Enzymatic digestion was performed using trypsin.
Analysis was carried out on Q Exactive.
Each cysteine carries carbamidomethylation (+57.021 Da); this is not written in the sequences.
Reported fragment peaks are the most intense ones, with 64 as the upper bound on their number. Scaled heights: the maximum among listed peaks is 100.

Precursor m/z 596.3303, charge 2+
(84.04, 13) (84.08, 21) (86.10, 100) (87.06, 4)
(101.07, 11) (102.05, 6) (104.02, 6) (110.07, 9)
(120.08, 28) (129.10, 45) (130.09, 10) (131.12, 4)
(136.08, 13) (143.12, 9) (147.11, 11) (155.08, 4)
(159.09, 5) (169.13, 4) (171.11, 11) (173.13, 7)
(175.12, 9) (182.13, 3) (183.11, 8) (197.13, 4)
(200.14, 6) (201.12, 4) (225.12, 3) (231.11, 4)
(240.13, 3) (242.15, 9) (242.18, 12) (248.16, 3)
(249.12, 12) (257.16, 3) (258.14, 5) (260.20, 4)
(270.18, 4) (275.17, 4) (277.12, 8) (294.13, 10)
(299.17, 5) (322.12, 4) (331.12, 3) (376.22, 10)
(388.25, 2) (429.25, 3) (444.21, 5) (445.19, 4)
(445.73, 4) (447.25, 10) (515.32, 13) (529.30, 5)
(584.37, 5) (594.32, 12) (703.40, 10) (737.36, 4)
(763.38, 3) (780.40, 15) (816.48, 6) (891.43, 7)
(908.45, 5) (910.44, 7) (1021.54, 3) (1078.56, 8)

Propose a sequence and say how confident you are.
1. IGLQWFATQK | 99%

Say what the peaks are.
Q-NH3 immonium at 84.04, K-NH3 immonium at 84.08, L/I immonium at 86.10, Q immonium at 101.07, F immonium at 120.08, y1-H2O at 129.10, y1-NH3 at 130.09, a2 at 143.12, y1 at 147.11, W immonium at 159.09, b2 at 171.11, int LQ at 242.15, y2-H2O at 257.16, y2-NH3 at 258.14, y2 at 275.17, int GLQ at 299.17, y3 at 376.22, y4-H2O at 429.25, y7-H2O 2+ at 445.73, y4 at 447.25, y5 at 594.32, y6-NH3 at 763.38, y6 at 780.40, y7-NH3 at 891.43, y7 at 908.45, y8 at 1021.54, y9 at 1078.56

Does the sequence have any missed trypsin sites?
No site was missed.

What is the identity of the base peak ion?
m/z 86.10 is L/I immonium: the immonium ion of leucine or isoleucine.

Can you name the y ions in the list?
y1, y2, y3, y4, y5, y6, y7, y8 and y9.